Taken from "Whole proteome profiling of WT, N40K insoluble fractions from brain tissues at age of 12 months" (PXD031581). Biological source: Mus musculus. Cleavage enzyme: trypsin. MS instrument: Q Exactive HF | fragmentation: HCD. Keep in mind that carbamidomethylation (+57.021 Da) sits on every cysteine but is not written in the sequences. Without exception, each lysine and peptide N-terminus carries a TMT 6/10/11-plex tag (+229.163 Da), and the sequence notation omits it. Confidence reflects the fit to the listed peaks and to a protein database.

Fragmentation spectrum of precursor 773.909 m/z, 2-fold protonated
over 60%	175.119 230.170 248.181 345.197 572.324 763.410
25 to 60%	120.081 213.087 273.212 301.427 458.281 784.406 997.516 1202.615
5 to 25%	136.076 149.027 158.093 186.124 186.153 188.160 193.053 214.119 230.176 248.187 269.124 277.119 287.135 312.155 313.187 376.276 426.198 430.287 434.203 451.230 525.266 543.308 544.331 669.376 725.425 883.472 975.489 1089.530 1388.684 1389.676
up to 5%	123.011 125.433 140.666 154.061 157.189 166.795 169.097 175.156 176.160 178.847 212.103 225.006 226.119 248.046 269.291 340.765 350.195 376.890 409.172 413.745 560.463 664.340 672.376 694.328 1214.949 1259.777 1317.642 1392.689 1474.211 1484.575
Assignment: DLNPDVNVFQ(+0.98)R (0.99)
Mods: deamidation on Q10
Chemical formula: C65[13C]4H108N17[15N]O22
Monoisotopic mass: 1545.7990 Da
Intensity explained: 67%
Bonds covered: 9 of 10
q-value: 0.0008
Measured neutral mass: 1545.803 Da
Stretches of unproven order: F9-Q10
Labelled peaks:
175.119: y1 +R
451.230: y3 +FQ(+0.98)
664.340: y5 +NV
763.410: y6 +V
975.489: y8 +PD
1089.530: y9 +N
1202.615: y10 +L
345.197: b1 +D
458.281: b2 +L
572.324: b3 +N
669.376: b4 +P
784.406: b5 +D
883.472: b6 +V
997.516: b7 +N
158.093: y1-NH3
287.135: y2-NH3
434.203: y3-NH3
430.287: a2
544.331: a3
186.124: internal VN-CO
212.103: internal NP
213.087: internal PD
214.119: internal VN
277.119: internal FQ(+0.98)
312.155: internal PDV
313.187: internal VNV
426.198: internal NPDV
525.266: internal PDVNV
120.081: Imm-F
230.170: cleaved tag